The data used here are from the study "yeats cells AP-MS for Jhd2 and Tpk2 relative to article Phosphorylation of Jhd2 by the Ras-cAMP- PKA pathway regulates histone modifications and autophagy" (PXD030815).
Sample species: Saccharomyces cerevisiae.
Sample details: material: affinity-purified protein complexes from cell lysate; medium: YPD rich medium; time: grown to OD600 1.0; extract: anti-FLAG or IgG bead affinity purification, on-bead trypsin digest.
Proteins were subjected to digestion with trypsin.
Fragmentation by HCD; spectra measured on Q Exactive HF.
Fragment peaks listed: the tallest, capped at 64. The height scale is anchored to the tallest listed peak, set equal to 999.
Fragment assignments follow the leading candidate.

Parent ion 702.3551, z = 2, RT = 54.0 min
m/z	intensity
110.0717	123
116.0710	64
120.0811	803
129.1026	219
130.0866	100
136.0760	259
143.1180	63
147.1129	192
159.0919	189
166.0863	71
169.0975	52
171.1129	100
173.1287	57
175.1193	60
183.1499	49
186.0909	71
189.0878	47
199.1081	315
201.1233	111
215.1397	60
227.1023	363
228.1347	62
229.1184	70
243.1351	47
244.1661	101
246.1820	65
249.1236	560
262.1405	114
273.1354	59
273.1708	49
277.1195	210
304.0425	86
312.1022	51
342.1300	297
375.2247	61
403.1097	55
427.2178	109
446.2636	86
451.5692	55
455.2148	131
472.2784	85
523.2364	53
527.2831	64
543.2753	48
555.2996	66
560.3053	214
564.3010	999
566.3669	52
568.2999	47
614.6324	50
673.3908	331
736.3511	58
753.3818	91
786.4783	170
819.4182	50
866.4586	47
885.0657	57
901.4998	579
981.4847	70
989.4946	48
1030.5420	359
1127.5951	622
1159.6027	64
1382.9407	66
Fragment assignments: 147.1129 -> y1 +K, 262.1405 -> y2 +D, 375.2247 -> y3 +L, 446.2636 -> y4 +A, 560.3053 -> y5 +N, 673.3908 -> y6 +L, 786.4783 -> y7 +I, 901.4998 -> y8 +D, 1030.5420 -> y9 +E, 1127.5951 -> y10 +P, 564.3010 -> y10++, 277.1195 -> b2 +FE, 129.1026 -> y1-H2O, 130.0866 -> y1-NH3, 543.2753 -> y5-NH3, 555.2996 -> y10-H2O++, 249.1236 -> a2, 199.1081 -> internal-EP-CO, 201.1233 -> internal-DI-CO, 227.1023 -> internal-EP, 228.1347 -> internal-LN, 229.1184 -> internal-DI, 342.1300 -> internal-PED, 455.2148 -> internal-PEDI, 568.2999 -> internal-PEDIL, 120.0811 -> immonium F
Rank 1: FEPEDILNALDK (confidence 99%)
Calculated monoisotopic mass: 1402.6980 Da | Share of listed intensity explained: 72% | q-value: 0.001 | Protein: Alanine/arginine aminopeptidase (AAP1, P37898) | Location: 605-616 | Peptide ends: one end was not made by the enzyme | Order not fixed by the main ion series: F1-E2